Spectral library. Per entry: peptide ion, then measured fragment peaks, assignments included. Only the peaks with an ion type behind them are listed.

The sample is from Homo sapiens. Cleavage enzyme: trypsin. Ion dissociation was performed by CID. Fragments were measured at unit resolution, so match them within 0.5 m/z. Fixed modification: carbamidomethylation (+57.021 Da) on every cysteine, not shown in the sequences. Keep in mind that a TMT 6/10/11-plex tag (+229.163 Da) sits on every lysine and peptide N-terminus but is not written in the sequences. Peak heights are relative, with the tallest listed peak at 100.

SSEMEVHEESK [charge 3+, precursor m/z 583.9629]
267.14	8	b3 2+
376.26	23	y1
420.86	7	y5-H2O 2+
429.87	81	y5 2+
463.34	53	y2
470.39	7	y6-H2O 2+
479.41	66	y6 2+
506.39	7	b7-H2O 2+
515.43	97	b7 2+
533.17	13	b3
574.31	12	y3-H2O
578.04	35	p-H2O 3+
592.29	56	y3
593.28	11	y3 isotope
609.51	12	y8 2+
644.47	48	b9 2+
664.39	10	b4
703.28	8	y4-H2O
721.29	100	y4
722.37	18	y4 isotope
793.34	89	b5
794.35	17	b5 isotope
858.39	14	y5
892.39	90	b6
893.50	29	b6 isotope
Confidence: firm

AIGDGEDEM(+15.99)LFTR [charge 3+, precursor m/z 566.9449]
276.18	47	y2
414.30	25	b2
423.26	76	y3
424.21	17	y3 isotope
464.36	46	y7 2+
536.27	45	y4
557.40	23	y9 2+
561.03	20	p-H2O 3+
573.38	29	b9-H2O 2+
582.48	85	b9 2+
586.33	19	b4
629.92	22	b10-H2O 2+
638.80	100	b10 2+
683.33	27	y5
703.43	18	b11-H2O 2+
712.53	62	b11 2+
754.06	23	b12-H2O 2+
763.03	46	b12 2+
927.47	17	y7
Confidence: firm

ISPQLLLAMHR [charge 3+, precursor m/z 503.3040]
312.23	12	y2
314.32	19	y5 2+
370.87	20	y6 2+
384.94	92	b5 2+
430.34	13	b2
441.43	80	b6 2+
443.15	47	y3
444.23	10	y3 isotope
497.41	23	p-H2O 3+
514.25	100	y4
515.34	13	y4 isotope
533.47	17	b8 2+
627.29	89	y5
628.22	26	y5 isotope
655.28	63	b4
656.32	16	b4 isotope
667.87	13	b10 2+
740.34	26	y6
741.33	8	y6 isotope
768.38	59	b5
769.37	22	b5 isotope
853.47	8	y7
881.52	19	b6
Confidence: firm